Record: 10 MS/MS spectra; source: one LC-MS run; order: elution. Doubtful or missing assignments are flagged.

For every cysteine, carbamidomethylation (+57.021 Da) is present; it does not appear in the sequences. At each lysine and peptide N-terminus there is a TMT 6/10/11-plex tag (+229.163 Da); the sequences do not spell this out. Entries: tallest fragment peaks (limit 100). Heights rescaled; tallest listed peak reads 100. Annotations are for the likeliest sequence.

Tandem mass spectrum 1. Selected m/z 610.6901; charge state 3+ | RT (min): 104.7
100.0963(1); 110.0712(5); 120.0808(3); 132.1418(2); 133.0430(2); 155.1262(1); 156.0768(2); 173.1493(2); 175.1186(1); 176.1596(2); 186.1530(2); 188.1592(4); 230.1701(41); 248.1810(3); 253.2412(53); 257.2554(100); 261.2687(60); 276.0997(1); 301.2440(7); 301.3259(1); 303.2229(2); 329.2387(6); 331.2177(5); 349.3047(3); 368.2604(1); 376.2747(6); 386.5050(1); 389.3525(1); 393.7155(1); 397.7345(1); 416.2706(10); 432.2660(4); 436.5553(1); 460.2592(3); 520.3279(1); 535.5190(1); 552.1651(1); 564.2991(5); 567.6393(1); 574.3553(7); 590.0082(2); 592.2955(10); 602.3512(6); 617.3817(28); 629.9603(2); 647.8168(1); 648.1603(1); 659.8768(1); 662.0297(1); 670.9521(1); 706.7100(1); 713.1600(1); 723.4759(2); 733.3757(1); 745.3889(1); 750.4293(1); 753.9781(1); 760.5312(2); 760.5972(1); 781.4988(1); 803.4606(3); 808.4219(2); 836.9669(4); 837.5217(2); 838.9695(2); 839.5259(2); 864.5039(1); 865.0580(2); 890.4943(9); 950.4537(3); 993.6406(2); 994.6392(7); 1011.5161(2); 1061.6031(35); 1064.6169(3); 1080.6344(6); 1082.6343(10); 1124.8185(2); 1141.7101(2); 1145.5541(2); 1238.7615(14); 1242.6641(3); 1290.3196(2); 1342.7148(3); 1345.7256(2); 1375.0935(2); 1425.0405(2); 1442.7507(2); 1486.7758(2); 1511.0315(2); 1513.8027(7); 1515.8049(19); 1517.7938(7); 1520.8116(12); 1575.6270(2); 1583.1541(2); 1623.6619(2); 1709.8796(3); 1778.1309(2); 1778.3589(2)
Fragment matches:
120.0808  Imm-F
133.0430  Imm-C(cam)
230.1701  whole tag
303.2229  a1
331.2177  b1
376.2747  y1
432.2660  b2
564.2991  a3
592.2955  b3
750.4293  y9^2+
950.4537  b7
994.6392  y5
1141.7101  y6
1238.7615  y7
Peptide matches:
1. TTCPFGGFKK (confidence 90%)

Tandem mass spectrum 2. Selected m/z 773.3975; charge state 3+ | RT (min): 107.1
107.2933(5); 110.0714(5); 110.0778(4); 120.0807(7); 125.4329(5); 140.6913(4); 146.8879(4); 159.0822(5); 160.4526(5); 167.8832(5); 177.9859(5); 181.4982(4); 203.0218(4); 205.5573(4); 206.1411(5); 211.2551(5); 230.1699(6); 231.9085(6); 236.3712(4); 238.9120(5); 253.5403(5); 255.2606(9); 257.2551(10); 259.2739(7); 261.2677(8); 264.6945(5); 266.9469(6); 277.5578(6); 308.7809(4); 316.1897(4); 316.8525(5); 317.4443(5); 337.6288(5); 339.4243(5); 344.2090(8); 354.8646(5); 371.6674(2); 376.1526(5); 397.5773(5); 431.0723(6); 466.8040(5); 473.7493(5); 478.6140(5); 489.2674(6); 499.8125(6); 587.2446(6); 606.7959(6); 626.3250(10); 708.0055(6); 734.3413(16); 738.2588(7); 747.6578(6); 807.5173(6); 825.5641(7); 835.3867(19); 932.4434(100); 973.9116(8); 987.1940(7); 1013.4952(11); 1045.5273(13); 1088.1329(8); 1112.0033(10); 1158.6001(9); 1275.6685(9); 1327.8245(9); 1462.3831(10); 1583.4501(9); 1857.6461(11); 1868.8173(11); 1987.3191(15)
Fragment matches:
110.0714  Imm-H
120.0807  Imm-F
230.1699  whole tag
489.2674  b2
626.3250  b3
734.3413  y8
835.3867  y9
932.4434  y10
1013.4952  b7
1045.5273  y11
1158.6001  y12
Peptide matches:
1. QMHTTANFLLPTGGSPSSSR (confidence 90%)

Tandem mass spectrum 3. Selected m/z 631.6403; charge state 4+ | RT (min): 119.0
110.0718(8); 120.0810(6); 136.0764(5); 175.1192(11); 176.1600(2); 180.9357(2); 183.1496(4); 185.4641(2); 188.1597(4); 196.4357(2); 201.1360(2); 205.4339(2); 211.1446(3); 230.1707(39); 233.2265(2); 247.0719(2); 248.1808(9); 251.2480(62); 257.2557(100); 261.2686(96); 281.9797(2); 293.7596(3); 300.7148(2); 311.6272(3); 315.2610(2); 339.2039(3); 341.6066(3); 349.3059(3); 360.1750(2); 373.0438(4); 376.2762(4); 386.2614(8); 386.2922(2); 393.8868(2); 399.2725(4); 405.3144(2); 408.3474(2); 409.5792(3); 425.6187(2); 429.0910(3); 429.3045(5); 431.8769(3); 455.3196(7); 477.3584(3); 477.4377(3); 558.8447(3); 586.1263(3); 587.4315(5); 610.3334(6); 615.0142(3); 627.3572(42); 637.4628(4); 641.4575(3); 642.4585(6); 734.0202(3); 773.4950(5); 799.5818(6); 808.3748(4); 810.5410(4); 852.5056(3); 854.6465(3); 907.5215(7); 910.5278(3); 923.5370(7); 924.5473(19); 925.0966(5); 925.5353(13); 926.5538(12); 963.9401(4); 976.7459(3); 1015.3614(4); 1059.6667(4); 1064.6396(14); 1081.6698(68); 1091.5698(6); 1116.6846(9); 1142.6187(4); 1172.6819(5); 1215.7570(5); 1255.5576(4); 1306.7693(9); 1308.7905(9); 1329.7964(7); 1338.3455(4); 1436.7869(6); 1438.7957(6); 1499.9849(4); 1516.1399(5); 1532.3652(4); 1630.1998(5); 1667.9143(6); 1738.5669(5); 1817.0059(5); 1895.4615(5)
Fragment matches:
120.0810  Imm-F
230.1707  whole tag
315.2610  a1
376.2762  y1
558.8447  b6^2+
1059.6667  b5
1116.6846  b6
1215.7570  b7
1308.7905  y7
Peptide matches:
1. IKEVMGVLADFKEK (confidence 90%)

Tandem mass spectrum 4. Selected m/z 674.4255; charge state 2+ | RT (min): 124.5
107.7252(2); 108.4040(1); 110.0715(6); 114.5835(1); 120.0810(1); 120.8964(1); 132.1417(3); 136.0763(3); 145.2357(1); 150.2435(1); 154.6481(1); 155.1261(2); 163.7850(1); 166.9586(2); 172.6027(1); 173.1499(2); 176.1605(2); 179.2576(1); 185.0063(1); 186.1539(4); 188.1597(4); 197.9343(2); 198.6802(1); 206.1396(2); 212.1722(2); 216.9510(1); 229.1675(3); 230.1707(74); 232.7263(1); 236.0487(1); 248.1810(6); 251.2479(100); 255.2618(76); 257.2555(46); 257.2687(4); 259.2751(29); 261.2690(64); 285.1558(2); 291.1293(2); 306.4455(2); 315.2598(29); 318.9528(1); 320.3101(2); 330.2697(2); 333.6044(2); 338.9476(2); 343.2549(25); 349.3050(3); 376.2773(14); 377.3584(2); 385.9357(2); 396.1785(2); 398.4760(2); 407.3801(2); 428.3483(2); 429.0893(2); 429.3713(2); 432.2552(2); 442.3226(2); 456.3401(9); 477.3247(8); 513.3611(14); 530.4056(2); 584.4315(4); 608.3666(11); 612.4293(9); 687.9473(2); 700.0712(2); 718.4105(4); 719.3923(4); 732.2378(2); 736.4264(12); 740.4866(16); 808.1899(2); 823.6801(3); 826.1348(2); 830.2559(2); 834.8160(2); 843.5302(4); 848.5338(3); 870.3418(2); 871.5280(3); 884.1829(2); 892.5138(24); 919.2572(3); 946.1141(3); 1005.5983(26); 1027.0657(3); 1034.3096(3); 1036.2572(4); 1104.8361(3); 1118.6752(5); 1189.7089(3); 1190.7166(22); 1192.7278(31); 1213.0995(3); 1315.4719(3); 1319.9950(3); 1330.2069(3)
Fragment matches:
230.1707  whole tag
285.1558  int GVQ
315.2598  a1
343.2549  b1
376.2773  y1
428.3483  a2
456.3401  b2
477.3247  y2
513.3611  b3
584.4315  a4
608.3666  y3
612.4293  b4
718.4105  y4-H2O
719.3923  y4-NH3
736.4264  y4
740.4866  b5
843.5302  a6
871.5280  b6
892.5138  y6
1005.5983  y7
Peptide matches:
1. IIGVQMTK (confidence 99%)

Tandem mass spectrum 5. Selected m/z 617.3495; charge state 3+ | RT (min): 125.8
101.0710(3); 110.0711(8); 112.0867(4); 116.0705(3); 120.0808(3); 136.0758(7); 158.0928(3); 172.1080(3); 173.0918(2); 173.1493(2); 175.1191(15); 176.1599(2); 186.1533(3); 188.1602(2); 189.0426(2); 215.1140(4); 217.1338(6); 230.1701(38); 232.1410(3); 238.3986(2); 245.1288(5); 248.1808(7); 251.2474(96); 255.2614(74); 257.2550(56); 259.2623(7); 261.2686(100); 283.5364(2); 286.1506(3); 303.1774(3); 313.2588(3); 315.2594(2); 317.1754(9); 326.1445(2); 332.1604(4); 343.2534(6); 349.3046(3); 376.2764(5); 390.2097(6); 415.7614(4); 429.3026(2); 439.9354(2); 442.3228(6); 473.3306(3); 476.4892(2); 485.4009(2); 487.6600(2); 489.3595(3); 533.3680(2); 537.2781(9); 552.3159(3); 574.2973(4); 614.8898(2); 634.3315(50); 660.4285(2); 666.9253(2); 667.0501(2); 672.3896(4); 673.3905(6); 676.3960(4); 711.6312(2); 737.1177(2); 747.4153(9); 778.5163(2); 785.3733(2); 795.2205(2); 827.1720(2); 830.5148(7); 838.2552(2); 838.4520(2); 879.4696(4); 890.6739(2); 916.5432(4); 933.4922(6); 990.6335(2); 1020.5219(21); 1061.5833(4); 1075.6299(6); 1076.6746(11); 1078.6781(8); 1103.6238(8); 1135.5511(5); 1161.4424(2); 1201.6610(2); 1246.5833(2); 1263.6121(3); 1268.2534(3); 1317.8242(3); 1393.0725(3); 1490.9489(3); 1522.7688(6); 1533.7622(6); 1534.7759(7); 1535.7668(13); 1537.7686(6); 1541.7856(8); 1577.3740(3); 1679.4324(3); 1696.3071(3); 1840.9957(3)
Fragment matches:
101.0710  Imm-Q
112.0867  Imm-R-NH3
120.0808  Imm-F
158.0928  y1-NH3
175.1191  y1
215.1140  y2-NH3
230.1701  whole tag
232.1410  y2
286.1506  y3-NH3
303.1774  y3
332.1604  int PFS
390.2097  y4
415.7614  b3^2+
537.2781  y5
552.3159  b5^2+
634.3315  y6
747.4153  y7
830.5148  b3
933.4922  y8
1020.5219  y9
1075.6299  a5
1103.6238  b5
1135.5511  y10
1246.5833  y11-NH3
1263.6121  y11
Peptide matches:
1. KQDSWLPFSAGR (confidence 99%)

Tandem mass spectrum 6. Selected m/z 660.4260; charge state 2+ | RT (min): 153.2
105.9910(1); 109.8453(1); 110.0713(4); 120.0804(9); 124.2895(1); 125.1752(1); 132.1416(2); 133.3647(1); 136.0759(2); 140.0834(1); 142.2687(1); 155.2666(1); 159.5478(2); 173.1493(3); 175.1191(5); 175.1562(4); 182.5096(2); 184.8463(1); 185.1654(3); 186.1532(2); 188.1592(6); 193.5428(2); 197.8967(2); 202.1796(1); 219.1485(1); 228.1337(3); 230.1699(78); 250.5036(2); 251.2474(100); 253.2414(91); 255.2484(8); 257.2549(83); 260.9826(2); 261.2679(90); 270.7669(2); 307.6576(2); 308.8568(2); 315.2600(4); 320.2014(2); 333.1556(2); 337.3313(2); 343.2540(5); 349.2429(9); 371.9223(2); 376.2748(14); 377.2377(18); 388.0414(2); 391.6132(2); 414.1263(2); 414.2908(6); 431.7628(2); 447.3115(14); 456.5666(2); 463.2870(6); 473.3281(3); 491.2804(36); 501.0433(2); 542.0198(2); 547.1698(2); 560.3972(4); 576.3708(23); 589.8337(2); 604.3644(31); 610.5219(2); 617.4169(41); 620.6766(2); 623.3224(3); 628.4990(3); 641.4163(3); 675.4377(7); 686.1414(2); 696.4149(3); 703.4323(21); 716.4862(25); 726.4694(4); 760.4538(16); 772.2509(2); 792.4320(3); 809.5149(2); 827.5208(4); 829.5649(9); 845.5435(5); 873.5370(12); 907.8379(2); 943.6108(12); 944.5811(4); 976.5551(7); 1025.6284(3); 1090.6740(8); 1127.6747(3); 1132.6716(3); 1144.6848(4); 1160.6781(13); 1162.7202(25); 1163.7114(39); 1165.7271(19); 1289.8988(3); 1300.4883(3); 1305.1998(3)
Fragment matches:
120.0804  Imm-F
230.1699  whole tag
349.2429  a1
376.2748  y1
377.2377  b1
447.3115  y2
463.2870  a2
491.2804  b2
560.3972  y3
576.3708  a3
604.3644  b3
617.4169  y4
675.4377  a4
703.4323  b4
716.4862  y5
760.4538  b5
829.5649  y6
845.5435  a6
873.5370  b6
943.6108  y7
944.5811  b7
Peptide matches:
1. FNLVGLAK (confidence 99%)

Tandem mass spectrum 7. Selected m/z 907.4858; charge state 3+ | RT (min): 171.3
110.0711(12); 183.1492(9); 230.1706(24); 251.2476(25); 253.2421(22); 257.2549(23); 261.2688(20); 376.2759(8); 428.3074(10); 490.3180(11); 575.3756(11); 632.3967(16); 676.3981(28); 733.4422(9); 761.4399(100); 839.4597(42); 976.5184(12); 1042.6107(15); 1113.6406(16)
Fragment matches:
110.0711  Imm-H
230.1706  whole tag
376.2759  y1
428.3074  b2
490.3180  y2
575.3756  b3
632.3967  b4
676.3981  y3
733.4422  a5
761.4399  b5
839.4597  y4
976.5184  y5
1042.6107  b8
1113.6406  b9
Peptide matches:
1. VVFGEPIAASLGTDGTHYWNK (confidence 99%)

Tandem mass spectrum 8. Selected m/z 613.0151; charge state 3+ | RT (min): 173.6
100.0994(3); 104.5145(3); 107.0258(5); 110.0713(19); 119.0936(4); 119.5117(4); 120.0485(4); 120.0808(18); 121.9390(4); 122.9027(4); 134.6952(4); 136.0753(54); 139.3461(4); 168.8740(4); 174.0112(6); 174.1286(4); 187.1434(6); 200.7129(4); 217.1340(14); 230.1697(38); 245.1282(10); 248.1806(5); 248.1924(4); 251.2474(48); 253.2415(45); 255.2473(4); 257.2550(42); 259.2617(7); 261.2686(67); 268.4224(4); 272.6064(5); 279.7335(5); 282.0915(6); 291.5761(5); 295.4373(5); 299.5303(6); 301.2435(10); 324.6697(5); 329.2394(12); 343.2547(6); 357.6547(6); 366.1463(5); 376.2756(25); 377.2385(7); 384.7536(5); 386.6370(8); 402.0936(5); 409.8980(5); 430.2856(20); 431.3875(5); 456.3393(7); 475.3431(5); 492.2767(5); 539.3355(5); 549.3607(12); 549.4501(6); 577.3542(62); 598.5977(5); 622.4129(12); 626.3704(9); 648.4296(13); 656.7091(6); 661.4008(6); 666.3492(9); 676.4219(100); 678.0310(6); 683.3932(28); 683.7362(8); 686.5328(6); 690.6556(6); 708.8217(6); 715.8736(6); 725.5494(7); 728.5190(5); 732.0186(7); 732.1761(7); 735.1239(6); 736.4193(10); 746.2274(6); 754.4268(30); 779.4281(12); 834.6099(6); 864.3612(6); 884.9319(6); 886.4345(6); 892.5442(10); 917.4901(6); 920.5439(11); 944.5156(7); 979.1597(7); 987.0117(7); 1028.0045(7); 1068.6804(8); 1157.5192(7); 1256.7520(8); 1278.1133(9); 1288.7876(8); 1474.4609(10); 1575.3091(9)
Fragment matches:
120.0808  Imm-F
136.0753  Imm-Y
230.1697  whole tag
301.2435  a1
329.2394  b1
376.2756  y1
430.2856  b2
539.3355  y2
549.3607  a3
577.3542  b3
626.3704  y3
648.4296  a4
676.4219  b4
683.3932  y4
736.4193  y5-H2O
754.4268  y5
892.5442  a6
917.4901  y6
920.5439  b6
Peptide matches:
1. VTFVPFYAGSYK (confidence 99%)

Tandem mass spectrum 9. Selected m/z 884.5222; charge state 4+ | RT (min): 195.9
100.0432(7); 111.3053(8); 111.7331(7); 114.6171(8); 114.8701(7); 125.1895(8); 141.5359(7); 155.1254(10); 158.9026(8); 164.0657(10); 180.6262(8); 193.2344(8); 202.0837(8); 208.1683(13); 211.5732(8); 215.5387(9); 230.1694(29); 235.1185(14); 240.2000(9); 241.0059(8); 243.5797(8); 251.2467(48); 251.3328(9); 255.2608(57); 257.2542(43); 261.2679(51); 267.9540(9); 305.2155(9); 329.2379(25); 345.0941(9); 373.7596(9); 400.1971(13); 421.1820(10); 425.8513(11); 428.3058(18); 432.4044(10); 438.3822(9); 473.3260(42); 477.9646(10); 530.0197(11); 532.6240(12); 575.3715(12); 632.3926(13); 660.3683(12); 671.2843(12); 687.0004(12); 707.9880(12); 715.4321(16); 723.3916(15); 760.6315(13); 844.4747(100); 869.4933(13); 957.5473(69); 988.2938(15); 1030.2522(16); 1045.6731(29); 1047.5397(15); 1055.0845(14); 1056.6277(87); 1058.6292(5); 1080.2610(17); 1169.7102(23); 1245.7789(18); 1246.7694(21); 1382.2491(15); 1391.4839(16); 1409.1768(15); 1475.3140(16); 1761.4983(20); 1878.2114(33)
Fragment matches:
230.1694  whole tag
329.2379  b1
421.1820  int GPHE
428.3058  b2
473.3260  y2
575.3715  b3
632.3926  b4
844.4747  b6
957.5473  b7
1045.6731  y6
1056.6277  b8
1169.7102  b9
1245.7789  y8
Peptide matches:
1. VVFGPDLVILGPHENFNVLSLSAGKPK (confidence 90%)

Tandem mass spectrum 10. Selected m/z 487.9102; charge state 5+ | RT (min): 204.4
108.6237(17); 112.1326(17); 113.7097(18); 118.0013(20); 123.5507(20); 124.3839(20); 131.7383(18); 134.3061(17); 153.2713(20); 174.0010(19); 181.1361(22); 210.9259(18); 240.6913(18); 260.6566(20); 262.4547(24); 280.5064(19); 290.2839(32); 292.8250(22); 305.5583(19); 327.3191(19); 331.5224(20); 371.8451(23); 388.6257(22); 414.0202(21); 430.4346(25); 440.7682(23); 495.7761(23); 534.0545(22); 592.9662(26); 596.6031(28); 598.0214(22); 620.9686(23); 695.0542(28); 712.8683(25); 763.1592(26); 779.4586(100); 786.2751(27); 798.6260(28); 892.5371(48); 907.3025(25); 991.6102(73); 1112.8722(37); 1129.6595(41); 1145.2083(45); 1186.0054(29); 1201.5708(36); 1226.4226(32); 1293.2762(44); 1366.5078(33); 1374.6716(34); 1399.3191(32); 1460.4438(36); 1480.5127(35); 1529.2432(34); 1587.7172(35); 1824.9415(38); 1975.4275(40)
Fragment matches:
779.4586  b5
892.5371  b6
991.6102  b7
Peptide matches:
1. HLLDALVLLINKEEK (confidence 60%)

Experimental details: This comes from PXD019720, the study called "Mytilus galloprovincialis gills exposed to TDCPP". The biological source of the sample is Mytilus galloprovincialis. Sample details: run type: fraction series; material: gills; mixed conditions: control, solvent control (acetone) and TDCPP 10 µg/L at 7 and 28 days; extract: high pH reversed-phase peptide fraction; fraction: fraction 8. Enzyme: trypsin. Measurements were performed with LTQ Orbitrap Elite as the instrument.